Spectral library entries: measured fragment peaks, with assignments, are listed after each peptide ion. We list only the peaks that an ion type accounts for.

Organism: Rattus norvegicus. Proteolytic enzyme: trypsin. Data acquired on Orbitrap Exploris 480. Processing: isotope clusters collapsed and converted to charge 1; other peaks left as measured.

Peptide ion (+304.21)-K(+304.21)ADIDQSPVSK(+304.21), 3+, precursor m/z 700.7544
305.213 ... 36 cleaved tag
369.261 ... 10 b1++
451.319 ... 100 y1
538.352 ... 60 y2
637.418 ... 9 y3
734.471 ... 69 y4
821.502 ... 29 y5
923.578 ... 65 b3
949.562 ... 9 y6
1151.688 ... 100 b5
1251.758 ... 8 a6
1279.745 ... 44 b6
1338.779 ... 13 a7
1366.779 ... 39 b7
2100.239 ... 71 prec
Conf.: very high, 99%

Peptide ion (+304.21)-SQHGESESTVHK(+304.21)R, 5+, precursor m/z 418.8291
110.071 ... 100 imm(H)
175.119 ... 31 y1
329.185 ... 20 b3++
372.743 ... 19 y3++
392.244 ... 6 b1
456.727 ... 7 b6-H2O++
472.801 ... 7 y5++
520.305 ... 37 b2
521.248 ... 17 b7-H2O++
615.285 ... 7 b9-H2O++
714.384 ... 34 b4
843.427 ... 61 b5
843.548 ... 52 y4
930.459 ... 53 b6
Conf.: very high, 99%

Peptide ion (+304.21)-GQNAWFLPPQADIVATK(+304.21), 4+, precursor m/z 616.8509
120.080 ... 34 imm(F)
159.091 ... 100 imm(W)
226.118 ... 9 int(PQ)
297.154 ... 4 int(PQA)
305.214 ... 5 cleaved tag
362.234 ... 10 b1
394.207 ... 8 int(PPQA)
412.182 ... 11 int(PQAD)
451.319 ... 30 y1
490.294 ... 17 b2
509.235 ... 55 int(PPQAD)
552.367 ... 44 y2
604.335 ... 30 b3
605.395 ... 9 y3-H2O
622.318 ... 20 int(PPQADI)
623.404 ... 53 y3
647.379 ... 14 a4
675.373 ... 88 b4
704.458 ... 5 y4-H2O
722.473 ... 14 y4
861.453 ... 29 b5
1008.519 ... 21 b6
1121.603 ... 14 b7
Conf.: very high, 99%